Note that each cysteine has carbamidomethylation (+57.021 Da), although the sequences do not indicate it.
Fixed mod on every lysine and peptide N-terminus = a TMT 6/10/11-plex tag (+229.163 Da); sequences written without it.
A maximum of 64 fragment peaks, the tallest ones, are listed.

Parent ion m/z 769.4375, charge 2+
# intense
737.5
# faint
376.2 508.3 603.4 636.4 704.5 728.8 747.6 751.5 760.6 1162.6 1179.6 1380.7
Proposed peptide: ESQM[+15.9949]LTNLK (prob. 90%)
Intensity explained: 6%; Bonds covered: 3 of 8; Protein: Centromere protein U (CENPU, Q71F23); Protein's organism: Homo sapiens
Annotated peaks: {"y1": 376.2, "y3": 603.4, "y8": 1179.6, "parent-H2O^2": 760.6}

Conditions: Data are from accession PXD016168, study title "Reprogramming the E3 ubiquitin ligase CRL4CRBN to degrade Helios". Sample from Homo sapiens. Sample details: run type: fraction series; strain: Jurkat; material: cells; health: T-cell acute lymphoblastic leukemia cell line; time: 4 hours; tmt channels: vehicle (DMSO) x3, ALV1 1 µM, ALV2 1 µM; fraction: 3. Protease used: trypsin. The spectra come from Orbitrap Fusion Lumos, and fragmentation was by CID. MS2 resolution: low (0.5 m/z tolerance).